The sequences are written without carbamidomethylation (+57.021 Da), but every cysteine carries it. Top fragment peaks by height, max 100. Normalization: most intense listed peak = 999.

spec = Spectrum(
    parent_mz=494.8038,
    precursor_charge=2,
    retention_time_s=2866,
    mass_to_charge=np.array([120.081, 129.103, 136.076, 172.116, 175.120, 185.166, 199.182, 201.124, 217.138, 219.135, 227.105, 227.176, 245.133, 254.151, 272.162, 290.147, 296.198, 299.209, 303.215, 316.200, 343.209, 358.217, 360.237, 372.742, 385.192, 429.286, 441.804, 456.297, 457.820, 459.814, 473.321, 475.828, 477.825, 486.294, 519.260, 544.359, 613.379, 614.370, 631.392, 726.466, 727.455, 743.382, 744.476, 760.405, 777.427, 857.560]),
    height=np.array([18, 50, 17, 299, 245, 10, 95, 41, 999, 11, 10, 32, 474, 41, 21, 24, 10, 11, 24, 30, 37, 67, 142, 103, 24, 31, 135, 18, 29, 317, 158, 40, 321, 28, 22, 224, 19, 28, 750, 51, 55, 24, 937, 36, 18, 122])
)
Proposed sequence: MLLSAIGKR [high, 99%]
Modified residues: none | Formula: C43H81N13O11S | Monoisotopic mass: 987.5899 Da | Mass error: +3.2 ppm | Bond coverage: 8 of 8 | Protein match: ATP-binding cassette sub-family F member 2 (ABCF2, Q9UG63) | Position in protein: 126-134 | Protein's organism: Homo sapiens | Precursor neutral mass: 987.593 Da | Order not shown by the fragments: none
Fragment ions:
* 217.14 = a2
* 744.48 = y7
* 631.39 = y6
* 245.13 = b2
* 175.12 = y1
* 544.36 = y5
* 473.32 = y4
* 360.24 = y3
* 857.56 = y8
* 372.74 = y7(2+)
* 199.18 = internal-LL-28
* 358.22 = b3
* 727.46 = y7-17
* 726.47 = y7-18
* 201.12 = internal-LS
* 254.15 = internal-LSA-18
* 343.21 = y3-17
* 227.18 = internal-LL
* 429.29 = y8(2+)
* 316.20 = y6(2+)
* 614.37 = y6-17
* 486.29 = prec-17(2+)
* 303.22 = y2
* 272.16 = internal-LSA
* 613.38 = y6-18
* 456.30 = y4-17
* 299.21 = internal-IGK

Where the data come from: The sample analysed here came from Homo sapiens. Fragmentation used: HCD.